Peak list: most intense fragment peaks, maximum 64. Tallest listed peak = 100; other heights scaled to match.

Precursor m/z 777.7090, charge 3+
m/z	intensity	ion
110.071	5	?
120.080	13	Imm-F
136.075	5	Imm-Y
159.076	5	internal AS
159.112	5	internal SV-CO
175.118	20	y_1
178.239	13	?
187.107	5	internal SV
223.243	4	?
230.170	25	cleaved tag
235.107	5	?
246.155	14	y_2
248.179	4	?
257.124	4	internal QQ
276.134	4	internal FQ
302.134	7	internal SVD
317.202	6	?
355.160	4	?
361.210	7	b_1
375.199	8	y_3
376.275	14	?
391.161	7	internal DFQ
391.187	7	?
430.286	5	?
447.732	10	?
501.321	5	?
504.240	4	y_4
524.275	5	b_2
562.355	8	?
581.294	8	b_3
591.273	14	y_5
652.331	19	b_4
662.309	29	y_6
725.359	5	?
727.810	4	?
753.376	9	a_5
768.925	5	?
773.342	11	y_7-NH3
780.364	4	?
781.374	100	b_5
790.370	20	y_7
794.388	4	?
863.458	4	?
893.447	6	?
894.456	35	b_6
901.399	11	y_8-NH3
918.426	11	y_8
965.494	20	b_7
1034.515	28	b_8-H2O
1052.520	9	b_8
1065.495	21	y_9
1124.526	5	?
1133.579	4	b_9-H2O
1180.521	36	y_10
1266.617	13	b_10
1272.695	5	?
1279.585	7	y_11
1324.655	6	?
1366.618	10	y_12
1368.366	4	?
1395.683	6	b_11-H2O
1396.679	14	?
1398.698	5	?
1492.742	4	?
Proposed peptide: [TMT6plex]-MYGAELASVDFQQASEEAR
P(correct): 99%
Modified residues: a TMT 6/10/11-plex tag on the N-terminus | Cleavages seen: 18 of 18 | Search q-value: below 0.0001 | Protein's organism: Felis catus | Observed mass: 2330.105 Da | Order taken from the database: none

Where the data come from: The origin of the sample is Felis catus. Sample details: material: kidney cortex. Proteolysis: trypsin. Data were collected on Orbitrap Fusion Lumos.